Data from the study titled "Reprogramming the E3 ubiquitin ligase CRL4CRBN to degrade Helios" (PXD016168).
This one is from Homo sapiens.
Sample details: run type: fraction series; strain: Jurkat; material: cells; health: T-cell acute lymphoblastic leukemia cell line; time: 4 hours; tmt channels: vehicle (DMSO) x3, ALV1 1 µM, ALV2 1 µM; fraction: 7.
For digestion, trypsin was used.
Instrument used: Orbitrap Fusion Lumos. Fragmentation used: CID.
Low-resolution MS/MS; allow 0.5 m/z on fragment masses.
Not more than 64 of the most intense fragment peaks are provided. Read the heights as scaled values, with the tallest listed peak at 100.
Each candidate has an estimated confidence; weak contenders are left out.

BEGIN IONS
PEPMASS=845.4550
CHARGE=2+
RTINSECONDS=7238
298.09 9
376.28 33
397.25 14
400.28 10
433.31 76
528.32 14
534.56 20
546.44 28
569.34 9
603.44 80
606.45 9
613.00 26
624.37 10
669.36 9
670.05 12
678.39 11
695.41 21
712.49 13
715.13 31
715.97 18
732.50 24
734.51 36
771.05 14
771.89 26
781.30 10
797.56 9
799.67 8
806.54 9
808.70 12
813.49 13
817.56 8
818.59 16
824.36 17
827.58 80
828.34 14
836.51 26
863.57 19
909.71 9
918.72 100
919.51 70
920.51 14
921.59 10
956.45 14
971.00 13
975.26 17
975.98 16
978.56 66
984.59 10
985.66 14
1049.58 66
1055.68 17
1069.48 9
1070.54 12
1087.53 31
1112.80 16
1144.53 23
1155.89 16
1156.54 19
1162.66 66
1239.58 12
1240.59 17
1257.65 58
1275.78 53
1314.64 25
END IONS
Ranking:
* NNSVILADEMGLGK[TMT6plex]	0.99
Modifications: a TMT 6/10/11-plex tag on K14
Formula: C69[13C]4H125N18[15N]O24S
Monoisotopic mass: 1688.8970 Da
Precursor mass error: -0.9 ppm
Explained intensity: 57%
Organism: Homo sapiens
Measured neutral mass: 1688.895 Da
Order not fixed by the main ion series: N1-V4
Peak annotations: 298.09 -> b3-H2O, 376.28 -> y1, 397.25 -> b4-H2O, 433.31 -> y2, 528.32 -> b5, 546.44 -> y3, 603.44 -> y4, 624.37 -> b6-NH3, 695.41 -> b7-NH3, 712.49 -> b7, 734.51 -> y5, 827.58 -> b8, 836.51 -> precursor-H2O 2+, 863.57 -> y6, 956.45 -> b9, 978.56 -> y7, 1049.58 -> y8, 1069.48 -> b10-H2O, 1070.54 -> b10-NH3, 1087.53 -> b10, 1144.53 -> b11, 1162.66 -> y9, 1239.58 -> b12-H2O, 1240.59 -> b12-NH3, 1257.65 -> b12, 1275.78 -> y10, 1314.64 -> b13